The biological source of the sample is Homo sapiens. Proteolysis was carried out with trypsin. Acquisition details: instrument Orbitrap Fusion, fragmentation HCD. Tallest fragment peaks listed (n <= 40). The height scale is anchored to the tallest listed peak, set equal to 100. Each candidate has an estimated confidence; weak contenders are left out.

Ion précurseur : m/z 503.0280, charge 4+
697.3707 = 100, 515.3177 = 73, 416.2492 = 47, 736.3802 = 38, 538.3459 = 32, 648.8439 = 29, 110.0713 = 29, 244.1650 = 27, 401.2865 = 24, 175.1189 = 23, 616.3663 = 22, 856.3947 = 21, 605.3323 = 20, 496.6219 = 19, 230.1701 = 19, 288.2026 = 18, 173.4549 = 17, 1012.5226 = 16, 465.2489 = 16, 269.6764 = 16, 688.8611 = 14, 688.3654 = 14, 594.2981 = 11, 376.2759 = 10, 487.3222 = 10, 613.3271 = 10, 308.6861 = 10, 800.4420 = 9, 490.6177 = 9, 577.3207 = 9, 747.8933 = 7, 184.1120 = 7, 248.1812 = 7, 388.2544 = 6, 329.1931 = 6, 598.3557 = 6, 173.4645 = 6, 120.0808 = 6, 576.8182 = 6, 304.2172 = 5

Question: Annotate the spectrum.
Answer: 697.3707 [y12 2+], 515.3177 [b2], 416.2492 [b1], 736.3802 [b11 2+], 538.3459 [y4], 648.8439 [y11 2+], 110.0713 [imm H], 401.2865 [y3], 175.1189 [y1], 616.3663 [b3], 605.3323 [b9 2+], 230.1701 [cleaved tag], 288.2026 [y2], 1012.5226 [y8], 465.2489 [y12 3+], 269.6764 [y4 2+], 688.8611 [y12-NH3 2+], 688.3654 [y12-H2O 2+], 594.2981 [internal PAGRPD], 487.3222 [a2], 613.3271 [y10 2+], 800.4420 [y6], 747.8933 [y13 2+], 388.2544 [a1], 598.3557 [b3-H2O], 120.0808 [imm F]

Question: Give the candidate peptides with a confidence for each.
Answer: (tmt)-WVTPAGRPDFDHLLR 0.99